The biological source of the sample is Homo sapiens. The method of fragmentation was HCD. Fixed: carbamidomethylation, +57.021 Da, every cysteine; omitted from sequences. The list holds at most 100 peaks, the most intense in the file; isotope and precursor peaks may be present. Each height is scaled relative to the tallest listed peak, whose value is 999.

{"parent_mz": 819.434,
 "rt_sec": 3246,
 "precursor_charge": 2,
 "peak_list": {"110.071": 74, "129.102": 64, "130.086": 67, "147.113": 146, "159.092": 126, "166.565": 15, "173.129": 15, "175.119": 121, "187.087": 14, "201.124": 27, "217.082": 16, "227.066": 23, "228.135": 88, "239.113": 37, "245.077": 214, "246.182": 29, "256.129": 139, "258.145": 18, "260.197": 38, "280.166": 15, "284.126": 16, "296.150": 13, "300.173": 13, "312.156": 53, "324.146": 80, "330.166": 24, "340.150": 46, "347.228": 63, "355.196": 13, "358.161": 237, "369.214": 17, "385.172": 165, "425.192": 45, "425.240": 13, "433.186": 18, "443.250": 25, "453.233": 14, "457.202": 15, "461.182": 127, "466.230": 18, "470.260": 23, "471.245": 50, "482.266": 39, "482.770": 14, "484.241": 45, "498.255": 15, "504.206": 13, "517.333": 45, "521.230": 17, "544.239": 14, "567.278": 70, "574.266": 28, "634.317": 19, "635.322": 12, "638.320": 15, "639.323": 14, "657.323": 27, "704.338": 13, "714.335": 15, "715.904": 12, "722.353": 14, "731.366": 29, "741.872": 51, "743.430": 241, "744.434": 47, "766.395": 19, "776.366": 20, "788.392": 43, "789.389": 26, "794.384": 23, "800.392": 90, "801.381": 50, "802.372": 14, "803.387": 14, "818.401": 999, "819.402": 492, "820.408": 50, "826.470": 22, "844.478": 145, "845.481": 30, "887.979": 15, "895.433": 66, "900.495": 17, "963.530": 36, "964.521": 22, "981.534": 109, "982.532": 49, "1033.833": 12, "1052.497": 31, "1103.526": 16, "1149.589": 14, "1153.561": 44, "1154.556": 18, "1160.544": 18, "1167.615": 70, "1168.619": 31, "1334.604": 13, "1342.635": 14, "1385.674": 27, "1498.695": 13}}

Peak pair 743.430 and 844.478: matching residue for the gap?
A gap of 101.048 fits threonine (T), residue mass 101.048.

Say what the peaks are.
110.071: immonium H, 129.102: y_1-H2O, 130.086: y_1-NH3, 147.113: y_1, 159.092: immonium W, 173.129: int. IS-CO, 201.124: int. IS, 217.082: a_2, 227.066: b_2-H2O, 239.113: int. HT, 245.077: b_2, 258.145: int. GIS, 260.197: y_2, 284.126: int. PEG, 296.150: int. WH-CO, 300.173: int. IW, 324.146: int. WH, 330.166: a_3, 340.150: b_3-H2O, 347.228: y_3, 358.161: b_3, 385.172: int. TPEG, 425.192: int. WHT, 443.250: a_4, 453.233: b_4-H2O, 471.245: b_4, 482.266: y_9-H2O++, 482.770: y_9-H2O++ 13C, 484.241: int. PEGIS, 517.333: y_5, 657.323: b_5, 743.430: y_7, 744.434: y_7 13C, 776.366: b_6-H2O, 794.384: b_6, 826.470: y_8-H2O, 844.478: y_8, 845.481: y_8 13C, 895.433: b_7, 963.530: y_9-H2O, 981.534: y_9, 982.532: y_9 13C, 1103.526: b_9-H2O, 1160.544: b_10-H2O, 1167.615: y_10, 1168.619: y_10 13C

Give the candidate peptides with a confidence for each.
EDLIWHTPEGISIK (0.99)